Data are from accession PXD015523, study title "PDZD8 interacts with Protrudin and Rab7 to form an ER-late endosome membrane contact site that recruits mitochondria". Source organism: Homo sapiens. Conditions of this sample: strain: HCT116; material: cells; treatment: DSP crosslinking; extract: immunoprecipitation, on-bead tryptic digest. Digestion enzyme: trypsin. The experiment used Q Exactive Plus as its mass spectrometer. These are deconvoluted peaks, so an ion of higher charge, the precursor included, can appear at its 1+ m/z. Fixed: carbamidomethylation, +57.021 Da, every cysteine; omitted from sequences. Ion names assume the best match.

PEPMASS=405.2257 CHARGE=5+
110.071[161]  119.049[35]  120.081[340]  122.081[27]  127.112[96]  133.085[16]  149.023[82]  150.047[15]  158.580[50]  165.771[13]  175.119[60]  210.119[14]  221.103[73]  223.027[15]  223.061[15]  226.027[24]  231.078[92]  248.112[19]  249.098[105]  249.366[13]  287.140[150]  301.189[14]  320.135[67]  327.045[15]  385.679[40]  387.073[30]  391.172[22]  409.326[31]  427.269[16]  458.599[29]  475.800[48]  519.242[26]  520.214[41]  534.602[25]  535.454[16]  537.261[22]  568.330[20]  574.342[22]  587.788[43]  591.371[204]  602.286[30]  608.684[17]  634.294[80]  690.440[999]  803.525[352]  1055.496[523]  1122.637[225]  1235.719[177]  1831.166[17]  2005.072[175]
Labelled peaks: 175.119 (y_1 +R), 591.371 (y_4 +FLR), 690.440 (y_5 +V), 803.525 (y_6 +L), 475.800 (y_7^2+ +F), 1122.637 (y_9 +GD), 1235.719 (y_10 +L), 574.342 (y_4-NH3), 248.112 (b_2-H2O), 249.098 (b_2-NH3), 320.135 (b_3-NH3), 391.172 (b_4-NH3), 520.214 (b_5-NH3), 385.679 (b_7-NH3^2+), 1055.496 (b_10-NH3), 110.071 (immonium H), 120.081 (immonium F)
Interpretation: QHAAELHLGDFLVFLRR (confidence 0.90)
Formula: C93H144N28O23
Theoretical neutral mass: 2021.0959 Da
Precursor mass error: -1.9 ppm
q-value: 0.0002
Source protein: Probable E3 ubiquitin-protein ligase HERC1 (HERC1, Q15751)
Residues: 1897-1913
Protein's organism: Homo sapiens
Precursor neutral mass: 2021.092 Da